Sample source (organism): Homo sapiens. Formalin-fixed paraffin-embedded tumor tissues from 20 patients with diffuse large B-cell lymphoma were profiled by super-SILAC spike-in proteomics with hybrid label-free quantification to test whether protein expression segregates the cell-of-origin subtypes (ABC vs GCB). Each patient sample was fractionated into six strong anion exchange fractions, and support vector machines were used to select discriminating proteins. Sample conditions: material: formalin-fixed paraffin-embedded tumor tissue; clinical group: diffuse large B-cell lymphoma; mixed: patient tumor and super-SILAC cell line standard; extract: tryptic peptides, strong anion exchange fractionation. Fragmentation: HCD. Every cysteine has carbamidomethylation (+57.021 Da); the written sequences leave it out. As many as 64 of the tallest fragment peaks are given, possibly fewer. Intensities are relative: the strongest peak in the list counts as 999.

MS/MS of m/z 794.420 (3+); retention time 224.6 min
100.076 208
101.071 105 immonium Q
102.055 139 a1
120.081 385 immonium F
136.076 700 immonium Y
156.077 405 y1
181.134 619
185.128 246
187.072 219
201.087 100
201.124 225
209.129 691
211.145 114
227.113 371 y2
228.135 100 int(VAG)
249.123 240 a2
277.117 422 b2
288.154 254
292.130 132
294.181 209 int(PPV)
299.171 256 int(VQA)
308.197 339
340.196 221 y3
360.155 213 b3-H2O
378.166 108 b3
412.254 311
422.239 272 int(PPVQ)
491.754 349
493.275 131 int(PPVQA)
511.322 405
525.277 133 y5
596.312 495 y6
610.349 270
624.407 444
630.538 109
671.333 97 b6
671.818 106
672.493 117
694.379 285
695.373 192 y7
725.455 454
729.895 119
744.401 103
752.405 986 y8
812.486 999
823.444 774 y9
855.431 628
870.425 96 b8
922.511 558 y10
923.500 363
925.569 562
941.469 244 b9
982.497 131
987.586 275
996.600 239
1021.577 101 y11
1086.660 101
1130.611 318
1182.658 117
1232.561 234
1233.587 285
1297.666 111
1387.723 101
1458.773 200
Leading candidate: EFTPPVQAAYQKVVAGVANALAH
Conf.: strong
Modified residues: none
Species: Homo sapiens
Observed mass: 2380.238 Da